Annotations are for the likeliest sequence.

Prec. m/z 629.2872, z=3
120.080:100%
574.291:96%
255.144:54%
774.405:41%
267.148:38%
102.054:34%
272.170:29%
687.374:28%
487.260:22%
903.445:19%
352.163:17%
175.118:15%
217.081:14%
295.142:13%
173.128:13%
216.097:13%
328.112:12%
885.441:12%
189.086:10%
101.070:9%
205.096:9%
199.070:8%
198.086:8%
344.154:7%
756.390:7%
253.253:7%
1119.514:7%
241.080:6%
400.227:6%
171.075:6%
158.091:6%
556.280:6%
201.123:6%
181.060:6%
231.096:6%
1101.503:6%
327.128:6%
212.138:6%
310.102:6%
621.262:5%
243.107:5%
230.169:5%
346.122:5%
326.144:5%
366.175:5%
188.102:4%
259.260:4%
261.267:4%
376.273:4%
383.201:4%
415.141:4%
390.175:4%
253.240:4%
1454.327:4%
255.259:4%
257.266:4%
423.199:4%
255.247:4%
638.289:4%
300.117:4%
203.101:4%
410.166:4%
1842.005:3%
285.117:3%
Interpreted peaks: 175.118 y1 +R, 272.170 y2 +P, 400.227 y3 +Q, 487.260 y4 +S, 574.291 y5 +S, 687.374 y6 +L, 774.405 y7 +S, 903.445 y8 +E, 1119.514 y10 +SE, 295.142 b2 +FF, 352.163 b3 +G, 423.199 b4 +A, 638.289 b6 +NT, 158.091 y1-NH3, 255.144 y2-NH3, 383.201 y3-NH3, 556.280 y5-H2O, 756.390 y7-H2O, 885.441 y8-H2O, 1101.503 y10-H2O, 621.262 b6-NH3, 267.148 a2, 173.128 int(SL-CO), 188.102 int(NT-CO), 189.086 int(ES-CO), 198.086 int(NT-H2O), 199.070 int(ES-H2O), 201.123 int(SL), 203.101 int(TE-CO), 205.096 int(FG), 216.097 int(NT), 217.081 int(ES), 231.096 int(TE), 243.107 int(GAN), 328.112 int(ESE-H2O), 344.154 int(GANT), 346.122 int(ESE), 390.175 int(FGAN), 101.070 imm. Q, 102.054 imm. E, 120.080 imm. F
Call: FFGANTESEESLSSQPR
Posterior probability: 0.99
Molecular formula: C80H120N22O31 | Monoisotopic mass: 1884.8490 Da | Share of listed intensity explained: 87% | Cleavages seen: 13 of 16 | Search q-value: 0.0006 | Taxon: Mytilus galloprovincialis | Order taken from the database: N5-T6, S8-E9

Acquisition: The sample comes from Mytilus galloprovincialis. Experimental condition: material: oocytes; multiplexed conditions: seawater control, DMSO 1.5 M, ethylene glycol 1.5 M, each cryoprotectant with flash freezing or monitored slow freezing; fraction: 1. The peptides come from proteins digested with trypsin. Data were collected on LTQ Orbitrap Elite.